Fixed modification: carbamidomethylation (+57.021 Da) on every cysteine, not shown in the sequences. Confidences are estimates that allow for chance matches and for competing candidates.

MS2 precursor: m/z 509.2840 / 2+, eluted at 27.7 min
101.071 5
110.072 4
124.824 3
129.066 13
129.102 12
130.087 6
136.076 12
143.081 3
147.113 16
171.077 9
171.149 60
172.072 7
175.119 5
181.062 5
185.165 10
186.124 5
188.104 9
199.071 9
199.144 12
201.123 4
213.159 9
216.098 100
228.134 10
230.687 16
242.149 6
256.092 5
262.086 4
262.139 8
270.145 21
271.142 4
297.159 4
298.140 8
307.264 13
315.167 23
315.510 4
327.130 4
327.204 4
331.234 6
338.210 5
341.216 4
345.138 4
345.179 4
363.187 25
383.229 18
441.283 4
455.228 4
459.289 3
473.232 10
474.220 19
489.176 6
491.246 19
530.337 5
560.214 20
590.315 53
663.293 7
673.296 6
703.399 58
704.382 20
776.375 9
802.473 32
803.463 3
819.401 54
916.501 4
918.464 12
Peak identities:
147.11  y1+ +K
262.14  y2+ +D
363.19  y3+ +T
491.25  y4+ +Q
590.32  y5+ +V
703.40  y6+ +L
802.47  y7+ +V
216.10  b2+ +TN
315.17  b3+ +V
129.10  y1-H2O+
130.09  y1-NH3+
345.18  y3-H2O+
473.23  y4-H2O+
474.22  y4-NH3+
199.07  b2-NH3+
297.16  b3-H2O+
298.14  b3-NH3+
188.10  a2+
185.17  int. VL-CO
213.16  int. VL
228.13  int. VQ
327.13  int. QTD-H2O
327.20  int. NVL
341.22  int. LVQ
345.14  int. QTD
101.07  Q immonium
Candidates, best first:
  TNVLVQTDK (99%)
Modifications: none
Formula: C43H76N12O16
Precursor error: +3.2 ppm
Explained intensity: 54%
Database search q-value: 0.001
Measured neutral mass: 1016.553 Da
Order not shown by the fragments: T1-N2

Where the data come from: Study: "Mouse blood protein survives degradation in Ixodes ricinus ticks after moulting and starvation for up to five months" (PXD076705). Organism: Ixodes ricinus. The study asks whether mouse blood proteins taken up by Ixodes ricinus larvae persist through moulting into nymphs and during later starvation, which is relevant to alpha-Gal sensitisation by ticks. Larvae were fed on mice and moulted into nymphs, and pooled nymphs were analysed at 0, 10 and 20 weeks of starvation. Unfed larvae served as the negative control. Sample details: material: whole tick protein extract (pooled ticks). The protease used was trypsin. The instrument was Q Exactive HF, and the fragmentation method was HCD.